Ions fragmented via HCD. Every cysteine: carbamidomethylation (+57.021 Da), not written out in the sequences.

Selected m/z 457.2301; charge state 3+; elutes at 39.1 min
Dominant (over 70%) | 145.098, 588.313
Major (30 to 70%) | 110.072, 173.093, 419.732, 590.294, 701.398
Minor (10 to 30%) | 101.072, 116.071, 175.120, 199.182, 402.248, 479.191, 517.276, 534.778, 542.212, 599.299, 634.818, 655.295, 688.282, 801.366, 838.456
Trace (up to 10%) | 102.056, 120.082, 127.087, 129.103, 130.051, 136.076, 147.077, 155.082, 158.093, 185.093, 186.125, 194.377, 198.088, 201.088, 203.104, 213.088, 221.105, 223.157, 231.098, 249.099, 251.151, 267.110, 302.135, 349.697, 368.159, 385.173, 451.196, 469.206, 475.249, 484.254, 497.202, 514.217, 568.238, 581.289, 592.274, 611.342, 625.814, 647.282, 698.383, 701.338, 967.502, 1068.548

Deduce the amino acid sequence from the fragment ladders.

Since the precursor at m/z 457.2301 has charge 3+, its neutral mass is 1368.668 Da.

y ions in order from the C-terminus, measured from water plus a proton (19.018):
y1 175.120: +156.102 = R
y3 402.248: +227.128 = a mass that would fit A + R, or L/I + N, or Q + V
y4 517.276: +115.028 = D
y5 588.313: +71.037 = A
y6 701.398: +113.085 = L/I
y7 838.456: +137.058 = H
y8 967.502: +129.046 = a gap consistent with E
y9 1068.548: +101.046 = T
The gap from the last y ion to the whole peptide (MH+) is 301.13, which corresponds to a gap (residues unknown)

b ions read from the N-terminal end; the starting point is a proton (1.007):
b2 173.093: +172.086 = a mass that would fit A + T
b3 302.135: +129.042 = E

These steps get as far as <gap 172.086>ET<gap 129.046>HLAD<gap 227.128>R, leaving the gaps open. Read L as L or I.

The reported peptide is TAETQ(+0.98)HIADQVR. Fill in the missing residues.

TA accounts for the 172.086 gap (calc. 172.085).
Q(+0.98) accounts for the 129.046 gap (calc. 129.043).
QV accounts for the 227.128 gap (calc. 227.127).
Total: 1368.663 Da calculated, 1368.668 Da from the precursor.

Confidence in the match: 0.99
Labelled peaks:
  175.120 y_1
  402.248 y_3
  517.276 y_4
  588.313 y_5
  701.398 y_6
  838.456 y_7
  419.732 y_7^2
  967.502 y_8
  484.254 y_8^2
  1068.548 y_9
  534.778 y_9^2
  599.299 y_10^2
  634.818 y_11^2
  173.093 b_2
  302.135 b_3
  158.093 y_1-17
  475.249 y_8-18^2
  590.294 y_10-18^2
  625.814 y_11-18^2
  155.082 b_2-18
  385.173 b_4-18
  514.217 b_5-18
  145.098 a_2
  201.088 int. AE
  203.104 int. ET-28
  213.088 int. ET-18
  223.157 int. HI-28
  231.098 int. ET
  251.151 int. HI
  267.110 int. Q(+0.98)H
  368.159 int. TQ(+0.98)H
  497.202 int. ETQ(+0.98)H
  101.072 immonium Q
  102.056 immonium E
  110.072 immonium H